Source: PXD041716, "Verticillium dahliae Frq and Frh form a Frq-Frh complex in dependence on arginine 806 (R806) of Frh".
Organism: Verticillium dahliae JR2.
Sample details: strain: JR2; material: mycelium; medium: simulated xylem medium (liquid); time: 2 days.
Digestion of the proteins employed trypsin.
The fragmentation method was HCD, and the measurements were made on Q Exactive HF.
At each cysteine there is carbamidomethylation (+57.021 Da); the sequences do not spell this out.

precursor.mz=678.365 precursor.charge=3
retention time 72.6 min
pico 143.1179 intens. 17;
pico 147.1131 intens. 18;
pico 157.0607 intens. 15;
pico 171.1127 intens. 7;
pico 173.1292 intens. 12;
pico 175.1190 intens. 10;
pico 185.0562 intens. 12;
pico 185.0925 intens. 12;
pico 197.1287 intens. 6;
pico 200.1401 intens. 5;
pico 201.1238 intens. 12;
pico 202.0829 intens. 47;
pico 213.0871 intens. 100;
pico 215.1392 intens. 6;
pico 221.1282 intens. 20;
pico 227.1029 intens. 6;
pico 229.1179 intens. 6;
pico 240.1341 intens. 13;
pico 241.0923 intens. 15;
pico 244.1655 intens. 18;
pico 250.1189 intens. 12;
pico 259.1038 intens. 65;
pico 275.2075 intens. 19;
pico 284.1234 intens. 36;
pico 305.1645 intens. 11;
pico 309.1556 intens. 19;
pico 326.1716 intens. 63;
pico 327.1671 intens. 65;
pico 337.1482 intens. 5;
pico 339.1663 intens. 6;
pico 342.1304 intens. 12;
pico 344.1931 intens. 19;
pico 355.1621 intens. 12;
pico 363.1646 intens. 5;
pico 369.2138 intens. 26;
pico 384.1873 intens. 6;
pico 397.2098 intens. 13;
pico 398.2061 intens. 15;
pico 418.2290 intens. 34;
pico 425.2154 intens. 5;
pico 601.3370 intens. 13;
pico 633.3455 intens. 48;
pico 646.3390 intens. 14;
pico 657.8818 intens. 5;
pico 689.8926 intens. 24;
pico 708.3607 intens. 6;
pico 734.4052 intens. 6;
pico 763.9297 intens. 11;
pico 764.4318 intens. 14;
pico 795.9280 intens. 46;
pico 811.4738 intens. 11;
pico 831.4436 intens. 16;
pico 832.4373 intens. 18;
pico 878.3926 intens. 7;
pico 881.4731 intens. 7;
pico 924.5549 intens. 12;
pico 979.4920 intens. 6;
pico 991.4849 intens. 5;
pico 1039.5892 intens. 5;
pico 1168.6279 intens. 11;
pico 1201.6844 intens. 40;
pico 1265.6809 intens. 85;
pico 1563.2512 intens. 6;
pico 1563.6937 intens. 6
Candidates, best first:
- SNGLAPDLPEDLYM[Oxidation]LIKK 90%
PTMs: oxidation on M14
Elemental formula: C91H149N21O29S
Monoisotopic mass: 2032.0551 Da
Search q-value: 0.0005
Organism: Verticillium dahliae
Measured neutral mass: 2032.073 Da
Identified fragments:
147.1131 → y1
185.0562 → b2-NH3
202.0829 → b2
241.0923 → b3-H2O
259.1038 → b3
275.2075 → y2
284.1234 → internal-APD
326.1716 → internal-PDL
342.1304 → internal-PED
355.1621 → b4-NH3
397.2098 → internal-LAPD
425.2154 → b5-H2O
633.3455 → y10(2+)
689.8926 → y11(2+)
763.9297 → y13-CH4SO(2+)
764.4318 → y13-CH4SO(2+) 13C
795.9280 → y13(2+)
811.4738 → y6
831.4436 → y14(2+)
924.5549 → y7
1039.5892 → y8
1168.6279 → y9
1201.6844 → y10-CH4SO
1265.6809 → y10